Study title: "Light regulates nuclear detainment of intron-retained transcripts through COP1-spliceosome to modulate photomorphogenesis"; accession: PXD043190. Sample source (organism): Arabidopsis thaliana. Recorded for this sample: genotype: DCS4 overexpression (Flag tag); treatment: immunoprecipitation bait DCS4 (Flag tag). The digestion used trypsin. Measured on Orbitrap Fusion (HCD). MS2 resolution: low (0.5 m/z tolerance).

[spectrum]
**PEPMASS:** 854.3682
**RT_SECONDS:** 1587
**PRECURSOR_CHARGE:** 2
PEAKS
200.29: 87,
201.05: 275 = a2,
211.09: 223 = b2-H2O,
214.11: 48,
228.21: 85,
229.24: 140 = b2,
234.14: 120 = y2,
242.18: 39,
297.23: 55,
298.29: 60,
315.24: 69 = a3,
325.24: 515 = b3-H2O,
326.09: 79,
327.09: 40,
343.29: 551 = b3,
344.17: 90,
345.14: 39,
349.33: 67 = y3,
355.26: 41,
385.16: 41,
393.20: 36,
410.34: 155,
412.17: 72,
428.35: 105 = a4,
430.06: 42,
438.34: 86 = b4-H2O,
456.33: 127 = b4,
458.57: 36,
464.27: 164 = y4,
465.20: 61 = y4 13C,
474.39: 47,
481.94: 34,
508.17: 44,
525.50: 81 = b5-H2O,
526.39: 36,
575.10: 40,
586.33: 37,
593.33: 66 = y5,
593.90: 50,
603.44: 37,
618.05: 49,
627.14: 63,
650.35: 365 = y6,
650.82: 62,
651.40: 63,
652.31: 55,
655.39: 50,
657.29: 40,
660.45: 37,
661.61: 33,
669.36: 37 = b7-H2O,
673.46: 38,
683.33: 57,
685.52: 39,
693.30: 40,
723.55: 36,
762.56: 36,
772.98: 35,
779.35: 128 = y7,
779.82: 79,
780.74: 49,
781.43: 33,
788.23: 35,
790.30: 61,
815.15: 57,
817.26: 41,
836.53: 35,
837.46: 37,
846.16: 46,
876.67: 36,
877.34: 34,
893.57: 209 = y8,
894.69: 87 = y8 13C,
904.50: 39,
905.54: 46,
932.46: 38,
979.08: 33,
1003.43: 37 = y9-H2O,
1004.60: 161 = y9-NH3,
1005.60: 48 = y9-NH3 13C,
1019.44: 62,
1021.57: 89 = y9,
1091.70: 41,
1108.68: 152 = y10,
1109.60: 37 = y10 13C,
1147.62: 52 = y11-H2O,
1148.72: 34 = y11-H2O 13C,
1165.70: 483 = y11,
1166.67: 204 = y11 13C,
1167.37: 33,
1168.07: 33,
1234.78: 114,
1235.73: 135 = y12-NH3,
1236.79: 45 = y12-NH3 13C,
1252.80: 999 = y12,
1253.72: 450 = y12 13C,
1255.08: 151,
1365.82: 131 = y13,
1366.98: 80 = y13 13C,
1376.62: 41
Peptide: EVNISGSQNEGEDDSK
Estimated confidence: almost certain, 99%
Modified residues: none
Precursor error: -0.7 ppm
Share of listed intensity explained: 67%
Bonds covered: 13 of 15
Precursor neutral mass: 1706.722 Da
Stretches of unproven order: E1-V2, S15-K16